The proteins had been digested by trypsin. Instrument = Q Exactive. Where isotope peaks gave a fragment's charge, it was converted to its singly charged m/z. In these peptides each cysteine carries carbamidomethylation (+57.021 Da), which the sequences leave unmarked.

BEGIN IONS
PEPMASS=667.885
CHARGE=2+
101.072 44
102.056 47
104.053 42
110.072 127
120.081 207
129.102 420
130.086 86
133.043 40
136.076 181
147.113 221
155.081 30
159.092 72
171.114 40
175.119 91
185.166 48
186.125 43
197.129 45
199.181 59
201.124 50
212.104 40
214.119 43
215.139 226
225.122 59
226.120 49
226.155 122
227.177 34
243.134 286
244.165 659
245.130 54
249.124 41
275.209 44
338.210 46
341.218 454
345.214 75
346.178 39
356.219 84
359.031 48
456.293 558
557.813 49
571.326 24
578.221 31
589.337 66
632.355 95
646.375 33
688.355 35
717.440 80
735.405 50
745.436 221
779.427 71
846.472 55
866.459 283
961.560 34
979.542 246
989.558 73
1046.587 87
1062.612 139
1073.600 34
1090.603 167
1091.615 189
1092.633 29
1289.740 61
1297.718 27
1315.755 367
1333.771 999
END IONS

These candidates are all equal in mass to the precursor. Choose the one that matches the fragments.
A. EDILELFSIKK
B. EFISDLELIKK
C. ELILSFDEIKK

C = ELILSFDEIKK. Ion matches (b and y): 2 for A, 2 for B and 9 for C.

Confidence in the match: very high, 99%
Annotation:
m/z 102.056: a1
m/z 120.081: imm(F)
m/z 129.102: y1-H2O
m/z 130.086: y1-NH3
m/z 147.113: y1
m/z 215.139: a2
m/z 225.122: b2-H2O
m/z 243.134: b2
m/z 275.209: y2
m/z 338.210: b3-H2O
m/z 356.219: b3
m/z 632.355: y5
m/z 779.427: y6
m/z 866.459: y7
m/z 979.542: y8
m/z 1092.633: y9